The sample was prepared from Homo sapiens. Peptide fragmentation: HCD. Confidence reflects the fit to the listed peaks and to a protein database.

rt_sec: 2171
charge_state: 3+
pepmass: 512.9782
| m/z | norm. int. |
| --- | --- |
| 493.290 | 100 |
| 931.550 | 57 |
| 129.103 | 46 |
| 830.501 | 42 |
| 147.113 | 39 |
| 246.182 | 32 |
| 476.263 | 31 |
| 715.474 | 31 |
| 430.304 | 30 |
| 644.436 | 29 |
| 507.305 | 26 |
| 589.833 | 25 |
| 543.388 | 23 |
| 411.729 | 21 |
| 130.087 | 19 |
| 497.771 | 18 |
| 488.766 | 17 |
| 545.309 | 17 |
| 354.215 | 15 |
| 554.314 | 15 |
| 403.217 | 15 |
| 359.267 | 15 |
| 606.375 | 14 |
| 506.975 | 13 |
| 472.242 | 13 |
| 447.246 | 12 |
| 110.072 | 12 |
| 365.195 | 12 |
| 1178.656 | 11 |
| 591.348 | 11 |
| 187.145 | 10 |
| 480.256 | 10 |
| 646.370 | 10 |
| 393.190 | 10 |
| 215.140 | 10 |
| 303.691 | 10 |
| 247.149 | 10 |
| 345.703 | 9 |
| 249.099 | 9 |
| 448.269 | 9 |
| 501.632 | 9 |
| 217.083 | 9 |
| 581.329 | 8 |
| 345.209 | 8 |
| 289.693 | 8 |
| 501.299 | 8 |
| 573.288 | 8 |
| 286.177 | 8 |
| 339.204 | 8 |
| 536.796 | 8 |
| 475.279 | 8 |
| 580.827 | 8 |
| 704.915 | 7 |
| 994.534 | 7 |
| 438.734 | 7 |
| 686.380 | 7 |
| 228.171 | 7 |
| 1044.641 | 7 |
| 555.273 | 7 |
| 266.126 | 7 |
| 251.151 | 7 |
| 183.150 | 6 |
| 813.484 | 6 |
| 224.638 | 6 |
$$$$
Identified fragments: y1 +K (147.113), y2 +V (246.182), y3 +I (359.267), y4 +A (430.304), y5 +L (543.388), y6 +T (644.436), y7 +A (715.474), y8 +D (830.501), y9 +T (931.550), y10 +I (1044.641), y11^2 +H (591.348), y13^2 +VQ (704.915), b2 +KV (228.171), b4 +QH (493.290), b4^2 (247.149), b5 +I (606.375), b5^2 (303.691), b6^2 +T (354.215), b7^2 +D (411.729), b8^2 +A (447.246), b9 +T (994.534), b9^2 (497.771), b10^2 +L (554.314), b11 +A (1178.656), b11^2 (589.833), b12^2 +I (646.370), y1-H2O (129.103), y1-NH3 (130.087), b3-NH3 (339.204), b4-H2O (475.279), b4-NH3 (476.263), b6-H2O^2 (345.209), b6-NH3^2 (345.703), b7-NH3^2 (403.217), b8-NH3^2 (438.734), b9-H2O^2 (488.766), b10-H2O^2 (545.309), b11-H2O^2 (580.827), precursor-H2O^3 (506.975), precursor-NH3^3 (507.305), int(IT-CO) (187.145), int(IT) (215.140), int(TD) (217.083), int(HI) (251.151), int(QH) (266.126), int(ATL) (286.177), int(VQH) (365.195), int(QHIT) (480.256), Imm-H (110.072), b11-H2O^2 M+1 (581.329)
Ranked matches: {"KVQHITDATLAIVK": 0.99}
Modifications: none; Molecular formula: C69H121N19O20; Calculated monoisotopic mass: 1535.9035 Da; Neutral mass: 1535.913 Da